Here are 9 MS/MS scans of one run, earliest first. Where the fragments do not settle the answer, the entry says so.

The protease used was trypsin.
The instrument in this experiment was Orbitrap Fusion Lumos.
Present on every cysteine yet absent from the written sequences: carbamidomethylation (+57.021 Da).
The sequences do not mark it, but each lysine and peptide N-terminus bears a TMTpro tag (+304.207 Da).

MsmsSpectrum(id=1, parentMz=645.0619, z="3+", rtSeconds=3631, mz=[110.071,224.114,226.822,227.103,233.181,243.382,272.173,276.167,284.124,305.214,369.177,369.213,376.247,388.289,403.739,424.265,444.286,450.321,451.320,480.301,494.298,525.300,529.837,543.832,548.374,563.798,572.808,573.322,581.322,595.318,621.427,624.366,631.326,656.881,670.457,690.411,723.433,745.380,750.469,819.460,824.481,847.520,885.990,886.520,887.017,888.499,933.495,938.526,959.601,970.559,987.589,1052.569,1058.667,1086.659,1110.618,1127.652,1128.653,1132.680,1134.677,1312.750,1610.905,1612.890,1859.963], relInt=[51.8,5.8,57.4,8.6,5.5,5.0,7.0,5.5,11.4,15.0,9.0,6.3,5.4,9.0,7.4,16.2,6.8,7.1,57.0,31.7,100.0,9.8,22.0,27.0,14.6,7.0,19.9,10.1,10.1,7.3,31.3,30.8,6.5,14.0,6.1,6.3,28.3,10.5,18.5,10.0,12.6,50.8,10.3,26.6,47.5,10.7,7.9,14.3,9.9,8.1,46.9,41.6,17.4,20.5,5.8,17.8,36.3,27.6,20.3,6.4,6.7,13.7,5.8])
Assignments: int(PEG) 284.124, intact tag 305.214, y5^2 424.265, y1 451.320, b6^2 494.298, b7^2 543.832, y3 621.427, b9^2 656.881, b3-NH3 670.457, y4 750.469, y5 847.520, a6 959.601, b6-NH3 970.559, b6 987.589, a7 1058.667, b7 1086.659, b9 1312.750
Rank 1: RIINGEVPEGLK (90%)

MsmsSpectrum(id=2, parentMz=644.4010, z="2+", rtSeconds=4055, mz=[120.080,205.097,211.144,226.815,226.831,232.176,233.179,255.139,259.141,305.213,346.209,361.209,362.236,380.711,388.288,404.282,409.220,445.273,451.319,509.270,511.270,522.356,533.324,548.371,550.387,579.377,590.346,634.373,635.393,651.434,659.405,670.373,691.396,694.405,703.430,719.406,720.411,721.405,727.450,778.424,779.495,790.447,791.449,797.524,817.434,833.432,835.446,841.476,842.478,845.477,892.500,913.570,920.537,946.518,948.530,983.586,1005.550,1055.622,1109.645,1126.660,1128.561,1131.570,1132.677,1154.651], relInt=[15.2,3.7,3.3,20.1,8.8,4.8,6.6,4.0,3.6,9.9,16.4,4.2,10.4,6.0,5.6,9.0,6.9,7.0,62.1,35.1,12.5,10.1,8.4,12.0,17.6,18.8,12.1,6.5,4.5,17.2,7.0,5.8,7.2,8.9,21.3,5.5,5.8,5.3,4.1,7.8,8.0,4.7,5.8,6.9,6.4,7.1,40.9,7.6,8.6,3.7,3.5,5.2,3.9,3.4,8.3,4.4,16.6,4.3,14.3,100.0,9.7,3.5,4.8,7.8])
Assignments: imm. F 120.080, intact tag 305.213, b1 362.236, y1 451.319, y2 550.387, prec-H2O^2 635.393, y3 651.434, y5 779.495
Rank 1: GFAGTVK (75%)

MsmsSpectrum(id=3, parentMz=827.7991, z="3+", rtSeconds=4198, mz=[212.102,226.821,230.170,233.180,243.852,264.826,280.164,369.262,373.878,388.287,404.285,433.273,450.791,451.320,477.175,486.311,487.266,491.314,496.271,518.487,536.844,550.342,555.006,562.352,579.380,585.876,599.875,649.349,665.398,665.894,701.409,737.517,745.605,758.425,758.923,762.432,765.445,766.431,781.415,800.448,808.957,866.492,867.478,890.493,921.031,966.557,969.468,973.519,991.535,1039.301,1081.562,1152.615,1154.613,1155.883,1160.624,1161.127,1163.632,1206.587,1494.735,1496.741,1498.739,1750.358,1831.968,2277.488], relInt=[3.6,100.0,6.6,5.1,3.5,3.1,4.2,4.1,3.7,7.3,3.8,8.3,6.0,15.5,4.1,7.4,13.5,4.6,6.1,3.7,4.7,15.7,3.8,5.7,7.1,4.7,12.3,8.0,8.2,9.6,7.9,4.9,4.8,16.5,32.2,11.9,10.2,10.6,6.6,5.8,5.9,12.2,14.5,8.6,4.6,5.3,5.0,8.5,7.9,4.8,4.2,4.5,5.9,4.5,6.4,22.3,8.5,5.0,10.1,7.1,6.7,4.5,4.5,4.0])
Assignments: nothing assigned
Rank 1: no confident match

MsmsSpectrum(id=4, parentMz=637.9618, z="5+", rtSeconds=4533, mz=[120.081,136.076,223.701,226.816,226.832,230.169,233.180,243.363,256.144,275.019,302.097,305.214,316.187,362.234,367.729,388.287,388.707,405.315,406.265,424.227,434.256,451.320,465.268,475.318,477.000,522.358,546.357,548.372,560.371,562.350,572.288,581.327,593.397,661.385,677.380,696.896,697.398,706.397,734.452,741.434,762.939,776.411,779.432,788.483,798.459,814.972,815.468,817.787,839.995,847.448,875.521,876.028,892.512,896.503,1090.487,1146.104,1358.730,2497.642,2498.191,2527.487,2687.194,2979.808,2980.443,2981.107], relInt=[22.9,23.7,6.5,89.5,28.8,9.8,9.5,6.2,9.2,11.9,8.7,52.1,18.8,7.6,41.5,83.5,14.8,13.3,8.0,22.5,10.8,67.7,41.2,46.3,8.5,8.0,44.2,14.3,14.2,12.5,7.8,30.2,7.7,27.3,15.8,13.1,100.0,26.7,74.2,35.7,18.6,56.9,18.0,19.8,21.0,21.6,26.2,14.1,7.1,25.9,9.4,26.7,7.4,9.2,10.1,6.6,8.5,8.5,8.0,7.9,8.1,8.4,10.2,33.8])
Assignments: imm. F 120.081, imm. Y 136.076, int(ADD) 302.097, intact tag 305.214, b1 362.234, y3^2 367.729, y1 451.320, b2 475.318, b3 546.357, int(EK) 562.350, b4 661.385, int(DEK) 677.380, b8^2 697.398, y3 734.452, y7^2 741.434, b5 776.411, y8^2 814.972, y8^2 iso1 815.468, b14^3 817.787, b6 847.448, y9^2 896.503, b16-H2O^2 1358.730
Rank 1: GLADDANKYFDEKAPWK picked at isotope +1 (99%)

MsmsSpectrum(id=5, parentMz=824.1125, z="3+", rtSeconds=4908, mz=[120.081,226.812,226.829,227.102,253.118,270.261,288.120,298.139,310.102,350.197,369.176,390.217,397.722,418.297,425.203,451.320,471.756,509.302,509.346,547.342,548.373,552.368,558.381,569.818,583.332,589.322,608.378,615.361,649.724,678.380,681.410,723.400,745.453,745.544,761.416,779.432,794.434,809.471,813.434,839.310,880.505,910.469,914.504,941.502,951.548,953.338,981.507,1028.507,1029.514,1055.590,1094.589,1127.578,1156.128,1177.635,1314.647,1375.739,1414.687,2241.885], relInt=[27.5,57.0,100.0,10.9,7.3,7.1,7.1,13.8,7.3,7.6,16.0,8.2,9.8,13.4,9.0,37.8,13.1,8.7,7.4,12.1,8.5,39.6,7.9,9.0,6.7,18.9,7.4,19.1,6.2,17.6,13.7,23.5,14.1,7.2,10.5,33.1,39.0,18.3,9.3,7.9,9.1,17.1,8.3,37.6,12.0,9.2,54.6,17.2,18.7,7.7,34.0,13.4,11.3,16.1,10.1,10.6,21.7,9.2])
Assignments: int(PEA) 298.139, int(PEAA) 369.176, b1 418.297, int(PTPE) 425.203, y1 451.320, b2 547.342, y2 552.368, y8^2 589.322, b3 678.380, y3 681.410, b4-H2O 761.416, b4 779.432, y4 809.471, y5 880.505, b5 910.469, y6 951.548, b6 981.507, b7 1094.589, y8 1177.635, y10 1375.739
Rank 1: LEMTMALPTPEAAQETK picked at isotope +1 (99%)

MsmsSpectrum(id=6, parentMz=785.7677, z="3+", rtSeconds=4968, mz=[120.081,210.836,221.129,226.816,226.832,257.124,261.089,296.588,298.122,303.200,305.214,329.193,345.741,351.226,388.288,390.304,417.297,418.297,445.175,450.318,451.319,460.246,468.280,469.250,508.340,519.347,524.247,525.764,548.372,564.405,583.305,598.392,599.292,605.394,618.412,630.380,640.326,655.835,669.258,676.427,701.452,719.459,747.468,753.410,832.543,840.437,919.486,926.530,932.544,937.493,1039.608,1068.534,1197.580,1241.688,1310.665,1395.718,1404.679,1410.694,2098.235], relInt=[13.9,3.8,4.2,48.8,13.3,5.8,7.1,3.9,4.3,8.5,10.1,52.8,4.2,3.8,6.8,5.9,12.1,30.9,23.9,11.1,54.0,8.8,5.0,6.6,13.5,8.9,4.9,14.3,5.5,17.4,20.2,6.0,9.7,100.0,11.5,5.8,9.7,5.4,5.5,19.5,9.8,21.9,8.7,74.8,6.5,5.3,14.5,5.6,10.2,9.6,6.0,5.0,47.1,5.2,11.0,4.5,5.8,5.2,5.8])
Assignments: int(GQA) 257.124, int(ME) 261.089, y3^2 303.200, intact tag 305.214, int(PSME) 445.175, y1 451.319, b1 468.280, y2 508.340, b2 583.305, y3 605.394, b3 640.326, y4 676.427, y5 747.468, b4 753.410, b6-H2O 919.486, y7 932.544, b6 937.493, b7 1068.534, b8 1197.580, b9 1310.665
Rank 1: YN[Deamidated]GLPSMEILGQAAPGK (99%)

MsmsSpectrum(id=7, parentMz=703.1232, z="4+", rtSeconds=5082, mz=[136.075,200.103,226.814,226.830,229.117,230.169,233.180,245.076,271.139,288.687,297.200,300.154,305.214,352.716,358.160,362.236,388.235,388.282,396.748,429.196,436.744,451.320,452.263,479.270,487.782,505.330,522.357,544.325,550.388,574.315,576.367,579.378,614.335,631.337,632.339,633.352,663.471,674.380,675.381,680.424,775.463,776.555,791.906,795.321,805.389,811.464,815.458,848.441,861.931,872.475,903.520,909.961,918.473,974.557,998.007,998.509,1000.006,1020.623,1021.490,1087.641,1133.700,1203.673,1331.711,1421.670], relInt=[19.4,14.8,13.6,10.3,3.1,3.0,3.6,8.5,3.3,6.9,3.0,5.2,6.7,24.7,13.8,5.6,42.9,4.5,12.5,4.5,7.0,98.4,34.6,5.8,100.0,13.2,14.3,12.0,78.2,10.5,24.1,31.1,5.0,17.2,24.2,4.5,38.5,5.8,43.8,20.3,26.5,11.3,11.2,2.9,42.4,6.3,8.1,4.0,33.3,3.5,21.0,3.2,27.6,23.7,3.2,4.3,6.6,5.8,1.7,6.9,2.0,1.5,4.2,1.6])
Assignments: imm. Y 136.075, intact tag 305.214, b1 362.236, y1 451.320, y2-NH3 505.330, y2 522.357, b3 574.315, y3 579.378, b4 631.337, y4 680.424, y12^2 791.906, y5 811.464, b6 815.458, y13^2 848.441, b7 872.475, y17^2 998.007, y17^2 iso1 998.509
Rank 1: GPDGALGGANLGTSDLLYMTGAK plus a sodium ion in place of a proton (+21.982 Da), site not determined (90%)

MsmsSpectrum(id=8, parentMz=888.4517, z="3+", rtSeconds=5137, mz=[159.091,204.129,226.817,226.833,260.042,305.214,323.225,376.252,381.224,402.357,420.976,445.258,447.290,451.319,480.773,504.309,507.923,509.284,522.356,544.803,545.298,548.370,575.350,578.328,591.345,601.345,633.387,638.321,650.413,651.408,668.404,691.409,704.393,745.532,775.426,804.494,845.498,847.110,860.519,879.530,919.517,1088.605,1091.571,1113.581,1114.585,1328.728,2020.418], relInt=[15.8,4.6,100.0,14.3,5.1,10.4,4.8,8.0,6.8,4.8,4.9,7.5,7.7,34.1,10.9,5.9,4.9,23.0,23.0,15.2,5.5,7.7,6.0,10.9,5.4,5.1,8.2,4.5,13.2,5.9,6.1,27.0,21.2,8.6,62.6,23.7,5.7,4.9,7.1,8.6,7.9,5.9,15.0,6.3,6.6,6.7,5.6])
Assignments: imm. W 159.091, intact tag 305.214, b1 376.252, y4-NH3^2 381.224, b2 447.290, y1 451.319, y2 522.356, b3 578.328, y3-NH3 633.387, y3 650.413, b4 691.409, b5 804.494, b6 919.517, b8 1091.571, y7 1113.581, y7 iso1 1114.585
Rank 1: AAMLIN[Deamidated]GDWSWGDYQQAK (90%)

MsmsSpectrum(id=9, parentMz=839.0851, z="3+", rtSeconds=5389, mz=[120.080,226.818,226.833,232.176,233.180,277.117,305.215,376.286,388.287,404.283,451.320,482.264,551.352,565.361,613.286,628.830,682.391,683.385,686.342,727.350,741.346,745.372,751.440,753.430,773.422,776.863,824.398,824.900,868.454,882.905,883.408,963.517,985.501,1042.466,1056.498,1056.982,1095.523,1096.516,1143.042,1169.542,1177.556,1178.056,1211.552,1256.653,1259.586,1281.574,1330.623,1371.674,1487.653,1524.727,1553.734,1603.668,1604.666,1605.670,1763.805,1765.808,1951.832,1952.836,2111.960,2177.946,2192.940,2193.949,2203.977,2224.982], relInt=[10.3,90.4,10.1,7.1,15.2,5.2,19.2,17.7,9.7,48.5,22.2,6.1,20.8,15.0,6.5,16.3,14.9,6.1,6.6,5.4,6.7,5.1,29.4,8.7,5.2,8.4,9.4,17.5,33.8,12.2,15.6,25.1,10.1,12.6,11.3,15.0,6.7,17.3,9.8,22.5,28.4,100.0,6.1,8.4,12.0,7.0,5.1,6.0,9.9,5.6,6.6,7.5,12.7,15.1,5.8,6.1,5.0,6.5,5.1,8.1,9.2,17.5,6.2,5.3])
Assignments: nothing assigned
Rank 1: none found